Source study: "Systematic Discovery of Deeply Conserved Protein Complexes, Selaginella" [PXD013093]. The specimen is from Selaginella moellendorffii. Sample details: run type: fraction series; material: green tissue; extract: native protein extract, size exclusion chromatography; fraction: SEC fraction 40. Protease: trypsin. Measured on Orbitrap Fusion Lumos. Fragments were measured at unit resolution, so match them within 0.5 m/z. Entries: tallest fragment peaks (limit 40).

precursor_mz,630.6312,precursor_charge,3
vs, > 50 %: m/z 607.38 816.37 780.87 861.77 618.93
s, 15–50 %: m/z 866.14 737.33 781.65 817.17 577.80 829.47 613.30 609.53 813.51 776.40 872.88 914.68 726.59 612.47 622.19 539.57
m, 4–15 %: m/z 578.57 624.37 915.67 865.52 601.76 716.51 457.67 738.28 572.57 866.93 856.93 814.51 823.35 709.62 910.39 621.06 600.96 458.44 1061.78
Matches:
- APGNFNDLFTSNNDHVK [high, 99%]
PTMs: none | Formula: C82H120N24O28 | Matched intensity: 33% | Bonds covered: 8 of 16 | Measured neutral mass: 1888.872 Da | Termini: one end was not made by the enzyme | Residues the ladder does not order: G3-D7, N13-K17
What each peak is:
539.57 b(10)++
607.38 y(16)+++
612.47 y(5)+
716.51 b(7)+
726.59 y(6)+
813.51 y(7)+
814.51 y(7)+ iso1
829.47 b(8)+
861.77 y(15)++
910.39 y(16)++
914.68 y(8)+
1061.78 y(9)+